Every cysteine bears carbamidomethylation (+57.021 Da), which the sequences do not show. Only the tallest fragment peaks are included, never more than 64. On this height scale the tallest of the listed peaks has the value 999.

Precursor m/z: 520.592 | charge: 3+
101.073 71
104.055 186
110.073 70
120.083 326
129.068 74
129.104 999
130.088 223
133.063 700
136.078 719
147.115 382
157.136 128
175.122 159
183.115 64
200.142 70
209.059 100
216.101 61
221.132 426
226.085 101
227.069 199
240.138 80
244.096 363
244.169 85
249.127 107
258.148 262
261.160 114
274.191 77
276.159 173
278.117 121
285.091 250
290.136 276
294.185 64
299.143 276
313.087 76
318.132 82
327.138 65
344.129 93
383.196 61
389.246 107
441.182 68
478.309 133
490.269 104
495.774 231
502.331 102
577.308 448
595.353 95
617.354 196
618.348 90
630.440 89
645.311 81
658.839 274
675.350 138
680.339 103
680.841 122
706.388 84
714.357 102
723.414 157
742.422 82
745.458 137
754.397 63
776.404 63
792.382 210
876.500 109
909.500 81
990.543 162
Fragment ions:
| m/z | ion |
|---|---|
| 147.115 | y1 |
| 276.159 | y2 |
| 389.246 | y3 |
| 502.331 | y4 |
| 617.354 | y5 |
| 745.458 | y6 |
| 876.500 | y7 |
| 990.543 | y8 |
| 495.774 | y8 2+ |
| 577.308 | y9 2+ |
| 658.839 | y10 2+ |
| 244.096 | b2 |
| 129.104 | y1-H2O |
| 130.088 | y1-NH3 |
| 258.148 | y2-H2O |
| 714.357 | y11-NH3 2+ |
| 226.085 | b2-H2O |
| 227.069 | b2-NH3 |
| 216.101 | a2 |
| 278.117 | internal YN |
| 299.143 | internal YY-CO |
| 327.138 | internal YY |
| 441.182 | internal YYN |
| 101.073 | Imm-Q |
| 104.055 | Imm-M |
| 136.078 | Imm-Y |
First choice: DQYYNMKDIIEK
ID confidence: confident
Explained intensity: 54%; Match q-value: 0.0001; Stretches of unproven order: D1-Q2

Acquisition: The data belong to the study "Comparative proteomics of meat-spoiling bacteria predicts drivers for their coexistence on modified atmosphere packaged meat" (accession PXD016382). The sample: material: bacterial cells; medium: meat simulation medium; time: exponential growth phase. Proteins were cut into peptides with trypsin. Mass spectrometer: Q Exactive HF-X. Fragmentation method: HCD.